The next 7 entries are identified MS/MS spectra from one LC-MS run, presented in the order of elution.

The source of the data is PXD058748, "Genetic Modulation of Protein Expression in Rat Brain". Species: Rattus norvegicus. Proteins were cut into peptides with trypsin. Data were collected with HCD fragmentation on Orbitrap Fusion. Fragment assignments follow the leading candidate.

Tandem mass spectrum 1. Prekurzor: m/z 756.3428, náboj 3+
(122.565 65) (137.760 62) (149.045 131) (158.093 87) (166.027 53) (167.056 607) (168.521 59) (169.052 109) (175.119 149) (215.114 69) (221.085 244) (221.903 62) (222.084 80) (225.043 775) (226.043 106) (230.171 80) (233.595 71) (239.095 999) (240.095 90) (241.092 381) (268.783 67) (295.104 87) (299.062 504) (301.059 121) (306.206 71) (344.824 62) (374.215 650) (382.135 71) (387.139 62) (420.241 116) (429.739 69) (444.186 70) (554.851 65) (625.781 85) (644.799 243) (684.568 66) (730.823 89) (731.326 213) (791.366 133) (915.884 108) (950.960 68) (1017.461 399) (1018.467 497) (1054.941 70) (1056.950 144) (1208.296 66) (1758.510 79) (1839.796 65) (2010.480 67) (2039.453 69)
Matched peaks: y1-NH3 (158.093) | y1 (175.119) | y2-NH3 (215.114) | y4 (374.215) | b1 (420.241) | DGDR internal (444.186) | b9++ (625.781) | y13++ (644.799) | y15++ (730.823) | y9 (791.366) | y19-NH3++ (915.884) | y11 (1017.461) | y11 M+1 (1018.467)
Plausible peptides:
#1 (+304.21)-DQGSDGDRDPETGSGDAAGR: 0.90

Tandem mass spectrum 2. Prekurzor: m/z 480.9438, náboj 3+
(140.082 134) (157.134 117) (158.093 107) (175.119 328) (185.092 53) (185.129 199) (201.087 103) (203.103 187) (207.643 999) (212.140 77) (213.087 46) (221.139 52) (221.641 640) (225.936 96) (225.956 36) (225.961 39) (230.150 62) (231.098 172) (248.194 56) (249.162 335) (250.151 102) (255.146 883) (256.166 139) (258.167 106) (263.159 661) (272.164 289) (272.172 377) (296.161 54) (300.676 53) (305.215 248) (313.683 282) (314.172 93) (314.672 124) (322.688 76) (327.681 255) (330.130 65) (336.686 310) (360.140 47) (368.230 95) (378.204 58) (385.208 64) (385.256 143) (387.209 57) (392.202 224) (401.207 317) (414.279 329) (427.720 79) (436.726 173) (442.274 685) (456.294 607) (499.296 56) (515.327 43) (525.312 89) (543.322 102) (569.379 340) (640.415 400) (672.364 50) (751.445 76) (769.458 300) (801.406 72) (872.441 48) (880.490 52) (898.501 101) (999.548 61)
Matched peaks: AL-CO internal (157.134) | y1-NH3 (158.093) | y1 (175.119) | AL internal (185.129) | EA internal (201.087) | TE-CO internal (203.103) | TE-H2O internal (213.087) | b1++ (221.641) | TE internal (231.098) | y2-NH3 (255.146) | ALA internal (256.166) | b2-H2O++ (263.159) | b2++ (272.164) | y2 (272.172) | EAL-H2O internal (296.161) | intact tag (305.215) | EAL internal (314.172) | b3-H2O++ (327.681) | EEA internal (330.130) | b3++ (336.686) | TEE internal (360.140) | y3-NH3 (368.230) | EALA internal (385.208) | y3 (385.256) | b4-H2O++ (392.202) | b4++ (401.207) | a1 (414.279) | b5-H2O++ (427.720) | b5++ (436.726) | b1 (442.274) | y4 (456.294) | a2 (515.327) | b2-H2O (525.312) | b2 (543.322) | y5 (569.379) | y6 (640.415) | b3 (672.364) | y7-H2O (751.445) | y7 (769.458) | b4 (801.406) | b5 (872.441) | y8-H2O (880.490) | y8 (898.501) | y9 (999.548)
Plausible peptides:
#1 (+304.21)-HTEEALALPR: 0.99

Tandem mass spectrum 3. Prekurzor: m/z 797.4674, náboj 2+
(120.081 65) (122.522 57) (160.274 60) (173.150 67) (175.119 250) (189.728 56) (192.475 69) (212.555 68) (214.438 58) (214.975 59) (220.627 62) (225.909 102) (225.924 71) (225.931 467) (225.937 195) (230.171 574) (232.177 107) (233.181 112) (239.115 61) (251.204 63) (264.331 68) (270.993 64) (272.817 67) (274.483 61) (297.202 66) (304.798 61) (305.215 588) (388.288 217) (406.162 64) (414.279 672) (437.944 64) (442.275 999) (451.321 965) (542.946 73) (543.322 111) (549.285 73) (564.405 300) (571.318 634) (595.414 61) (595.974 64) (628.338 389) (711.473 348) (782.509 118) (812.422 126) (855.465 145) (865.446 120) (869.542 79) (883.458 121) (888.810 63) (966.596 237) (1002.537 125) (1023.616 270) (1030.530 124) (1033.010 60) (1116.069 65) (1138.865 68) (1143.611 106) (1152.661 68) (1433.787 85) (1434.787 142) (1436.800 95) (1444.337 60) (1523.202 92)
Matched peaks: Imm-F (120.081) | intact tag (305.215) | a1 (414.279) | b1 (442.275) | y1 (451.321) | a2 (543.322) | y2 (564.405) | b2 (571.318) | b3 (628.338) | y3 (711.473) | y4 (782.509) | b5 (812.422) | a6 (855.465) | b6-H2O (865.446) | y5 (869.542) | b6 (883.458) | y6 (966.596) | a7 (1002.537) | y7 (1023.616) | b7 (1030.530) | b8 (1143.611) | y8 (1152.661)
Plausible peptides:
#1 (+304.21)-HEGPSAFLK(+304.21): 0.99

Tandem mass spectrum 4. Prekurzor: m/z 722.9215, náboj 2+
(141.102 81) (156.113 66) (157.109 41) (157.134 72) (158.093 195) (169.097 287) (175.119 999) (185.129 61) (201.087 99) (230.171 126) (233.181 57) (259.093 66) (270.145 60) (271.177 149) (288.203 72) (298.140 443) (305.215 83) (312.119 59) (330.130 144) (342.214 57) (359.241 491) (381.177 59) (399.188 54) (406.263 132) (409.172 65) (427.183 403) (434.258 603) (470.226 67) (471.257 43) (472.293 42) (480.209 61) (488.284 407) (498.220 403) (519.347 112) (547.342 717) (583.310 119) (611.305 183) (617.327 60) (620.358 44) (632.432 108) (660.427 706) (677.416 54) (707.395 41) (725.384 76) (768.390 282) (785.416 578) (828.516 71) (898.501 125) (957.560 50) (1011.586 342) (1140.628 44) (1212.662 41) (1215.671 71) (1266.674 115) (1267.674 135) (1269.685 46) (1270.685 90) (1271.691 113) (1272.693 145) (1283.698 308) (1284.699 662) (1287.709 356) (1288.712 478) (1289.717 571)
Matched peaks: PA-CO internal (141.102) | y1-H2O (157.109) | AL-CO internal (157.134) | y1-NH3 (158.093) | PA internal (169.097) | y1 (175.119) | AL internal (185.129) | AE internal (201.087) | EE internal (259.093) | y2-NH3 (271.177) | y2 (288.203) | PAE internal (298.140) | intact tag (305.215) | AEE-H2O internal (312.119) | AEE internal (330.130) | y3-NH3 (342.214) | y3 (359.241) | a1 (406.263) | PAEE internal (427.183) | b1 (434.258) | y4-NH3 (471.257) | y4 (488.284) | PAEEA internal (498.220) | a2 (519.347) | b2 (547.342) | PAEEAL internal (611.305) | y5 (617.327) | a3 (632.432) | b3 (660.427) | y7-NH3 (768.390) | y7 (785.416) | b5 (828.516) | y8 (898.501) | b6 (957.560) | y9 (1011.586)
Plausible peptides:
#1 (+304.21)-ELIPAEEALR: 0.99

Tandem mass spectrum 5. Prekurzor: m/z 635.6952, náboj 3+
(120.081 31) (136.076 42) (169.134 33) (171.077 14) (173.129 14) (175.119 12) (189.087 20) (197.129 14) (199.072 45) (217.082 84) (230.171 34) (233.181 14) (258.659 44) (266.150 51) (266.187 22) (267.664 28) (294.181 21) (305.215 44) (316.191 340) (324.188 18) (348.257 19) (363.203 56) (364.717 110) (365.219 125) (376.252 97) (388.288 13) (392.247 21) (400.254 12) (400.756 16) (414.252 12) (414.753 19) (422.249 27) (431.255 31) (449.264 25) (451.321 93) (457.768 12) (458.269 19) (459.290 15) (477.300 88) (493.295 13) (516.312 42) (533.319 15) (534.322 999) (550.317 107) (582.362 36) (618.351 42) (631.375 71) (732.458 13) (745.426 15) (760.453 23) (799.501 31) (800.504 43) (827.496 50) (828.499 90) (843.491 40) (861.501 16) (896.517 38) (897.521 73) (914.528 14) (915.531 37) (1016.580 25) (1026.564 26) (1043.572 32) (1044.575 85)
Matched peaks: Imm-Y (136.076) | intact tag (305.215) | b1 (392.247) | y1 (451.321) | b2 (493.295) | b3 (550.317) | y2 (582.362) | a5 (732.458) | y3 (745.426) | b5 (760.453) | b6-H2O (843.491) | b6 (861.501) | y6-H2O (1026.564) | y6 (1044.575)
Plausible peptides:
#1 (+304.21)-STGPITVAEYMK(+304.21): 0.90

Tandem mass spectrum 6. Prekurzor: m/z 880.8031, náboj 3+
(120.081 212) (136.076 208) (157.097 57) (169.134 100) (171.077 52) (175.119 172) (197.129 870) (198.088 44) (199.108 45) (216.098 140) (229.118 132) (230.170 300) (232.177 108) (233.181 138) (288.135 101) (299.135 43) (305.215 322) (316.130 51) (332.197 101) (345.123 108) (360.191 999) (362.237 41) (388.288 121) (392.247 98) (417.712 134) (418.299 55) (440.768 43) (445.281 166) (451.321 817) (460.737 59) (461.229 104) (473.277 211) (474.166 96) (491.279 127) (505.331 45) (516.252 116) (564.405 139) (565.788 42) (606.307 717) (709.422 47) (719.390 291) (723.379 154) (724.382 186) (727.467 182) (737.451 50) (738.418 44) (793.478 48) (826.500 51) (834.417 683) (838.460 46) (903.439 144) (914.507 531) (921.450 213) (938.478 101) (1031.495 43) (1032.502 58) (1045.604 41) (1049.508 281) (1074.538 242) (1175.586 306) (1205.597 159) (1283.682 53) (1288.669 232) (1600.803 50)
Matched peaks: Imm-F (120.081) | Imm-Y (136.076) | intact tag (305.215) | b1 (362.237) | y1 (451.321) | b2 (491.279) | y2 (564.405) | b3 (606.307) | b4 (719.390) | y3 (727.467) | b5 (834.417) | b6-H2O (903.439) | b6 (921.450) | b7-H2O (1031.495) | b7 (1049.508) | b9 (1205.597)
Plausible peptides:
#1 (+304.21)-GEDLDSQVGVIDFSM(+15.99)YLK(+304.21): 0.90

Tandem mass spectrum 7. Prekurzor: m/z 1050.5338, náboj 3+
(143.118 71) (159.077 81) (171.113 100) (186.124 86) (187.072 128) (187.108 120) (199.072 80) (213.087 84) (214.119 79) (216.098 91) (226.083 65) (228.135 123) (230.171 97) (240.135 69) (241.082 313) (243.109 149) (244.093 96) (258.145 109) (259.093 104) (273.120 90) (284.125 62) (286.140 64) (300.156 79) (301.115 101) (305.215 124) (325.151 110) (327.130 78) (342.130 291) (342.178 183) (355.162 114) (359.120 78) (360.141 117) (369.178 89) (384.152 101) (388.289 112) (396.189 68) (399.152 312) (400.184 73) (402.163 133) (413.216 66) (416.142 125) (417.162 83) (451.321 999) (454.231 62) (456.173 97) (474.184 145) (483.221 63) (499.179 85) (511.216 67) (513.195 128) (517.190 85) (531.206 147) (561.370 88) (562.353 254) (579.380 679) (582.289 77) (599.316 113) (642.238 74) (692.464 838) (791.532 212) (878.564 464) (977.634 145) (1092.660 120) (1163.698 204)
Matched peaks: GL-CO internal (143.118) | TG internal (159.077) | GL internal (171.113) | NV-CO internal (186.124) | GE internal (187.072) | VS internal (187.108) | NV internal (214.119) | TGG internal (216.098) | GGE-H2O internal (226.083) | VQ internal (228.135) | VSA-H2O internal (240.135) | b2-H2O (241.082) | QN internal (243.109) | GGE internal (244.093) | VSA internal (258.145) | b2 (259.093) | TGGG internal (273.120) | VAD internal (286.140) | GLE internal (300.156) | GGGE internal (301.115) | intact tag (305.215) | b3-H2O (342.130) | VQN internal (342.178) | GGED internal (359.120) | b3 (360.141) | b4-H2O (399.152) | NVAD internal (400.184) | AVQN internal (413.216) | b4 (417.162) | y1 (451.321) | b5-H2O (456.173) | b5 (474.184) | b6-H2O (513.195) | b6 (531.206) | y2-H2O (561.370) | y2-NH3 (562.353) | y2 (579.380) | b7-H2O (642.238) | y3 (692.464) | y4 (791.532) | y5 (878.564) | y6 (977.634) | y7 (1092.660) | y8 (1163.698)
Plausible peptides:
#1 (+42.01)-SETGGGEDGSAGLEVSAVQNVADVSVLQK(+304.21): 0.90